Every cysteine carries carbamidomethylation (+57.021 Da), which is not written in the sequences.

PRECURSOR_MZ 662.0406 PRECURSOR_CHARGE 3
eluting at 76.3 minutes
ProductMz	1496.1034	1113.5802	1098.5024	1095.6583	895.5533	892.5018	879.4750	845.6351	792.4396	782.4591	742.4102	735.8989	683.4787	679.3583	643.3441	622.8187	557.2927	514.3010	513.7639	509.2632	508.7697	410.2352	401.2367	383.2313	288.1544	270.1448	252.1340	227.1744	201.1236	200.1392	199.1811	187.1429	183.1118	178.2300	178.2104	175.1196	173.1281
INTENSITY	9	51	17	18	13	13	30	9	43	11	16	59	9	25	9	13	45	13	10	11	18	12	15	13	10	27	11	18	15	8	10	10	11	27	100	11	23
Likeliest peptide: LSSLIILMPHHVEPLER
Probability correct: 0.99
Lower-ranked matches: none close
Modified residues: none
Formula: C90H150N24O24S
Error: +1.2 ppm
Matched intensity: 56%
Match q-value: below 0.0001
Organism: Homo sapiens
Observed mass: 1983.100 Da
Order not shown by the fragments: L1-S2, P14-E16
Ions assigned: [(173.1281, "a2"), (175.1196, "y1"), (183.1118, "b2-18"), (199.1811, "int LI-28"), (201.1236, "b2"), (227.1744, "int LI"), (270.1448, "b3-18"), (288.1544, "b3"), (383.2313, "b4-18"), (401.2367, "b4"), (508.7697, "y8^2+"), (514.3010, "y4"), (557.2927, "y9^2+"), (622.8187, "y10^2+"), (643.3441, "y5"), (679.3583, "y11^2+"), (742.4102, "y6"), (792.4396, "y13^2+"), (879.4750, "y7"), (892.5018, "y15^2+"), (1113.5802, "y9")]

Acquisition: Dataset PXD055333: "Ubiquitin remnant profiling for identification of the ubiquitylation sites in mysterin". Biological source: Homo sapiens. The sample: strain: HEK293T; material: cells; genotype: mysterin RING finger and ATPase mutant (H4014N/K2426A/K2775A) overexpression; extract: K-ε-GG ubiquitin remnant peptide enrichment. Digestion was done with trypsin. Recorded with HCD fragmentation (instrument: Orbitrap Fusion Lumos).